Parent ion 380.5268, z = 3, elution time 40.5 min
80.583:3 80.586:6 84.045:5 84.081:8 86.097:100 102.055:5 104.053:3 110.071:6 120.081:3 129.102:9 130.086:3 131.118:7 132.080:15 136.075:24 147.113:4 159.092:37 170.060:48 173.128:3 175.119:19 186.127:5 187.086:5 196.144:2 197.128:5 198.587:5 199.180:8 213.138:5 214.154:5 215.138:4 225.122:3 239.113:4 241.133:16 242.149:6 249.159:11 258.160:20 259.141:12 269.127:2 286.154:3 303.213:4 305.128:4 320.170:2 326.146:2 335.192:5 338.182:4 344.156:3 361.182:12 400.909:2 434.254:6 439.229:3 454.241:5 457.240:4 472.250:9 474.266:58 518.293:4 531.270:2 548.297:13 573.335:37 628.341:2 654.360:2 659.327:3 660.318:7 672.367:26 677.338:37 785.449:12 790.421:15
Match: WYLENMKR
Probability correct: 99%
Theoretical neutral mass: 1138.5593 Da | Precursor mass error: -0.7 ppm | Backbone bonds with an ion: 6 of 7 | Protein's organism: Schistosoma mansoni | Stretches of unproven order: W1-Y2
Annotation: 84.045 [imm. E-H2O]; 84.081 [imm. K-NH3]; 86.097 [imm. L/I]; 102.055 [imm. E]; 104.053 [imm. M]; 136.075 [imm. Y]; 159.092 [imm. W]; 175.119 [y1]; 303.213 [y2]; 434.254 [y3]; 531.270 [y4-NH3]; 548.297 [y4]; 659.327 [y5-H2O]; 660.318 [y5-NH3]; 677.338 [y5]; 790.421 [y6]

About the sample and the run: In terms of species, the sample is from Schistosoma mansoni. Dissected worm fragments were sonicated, denatured with RapiGest, reduced, alkylated and trypsin-digested; 700 ng of peptides per run were separated over a 90 min gradient on a Q Exactive HF in positive mode with Top16 DDA. The sample: material: esophageal fragment of adult worm; time: adult, 45 days after mouse infection. Enzyme: trypsin. Mass spectrometer used: Q Exactive HF.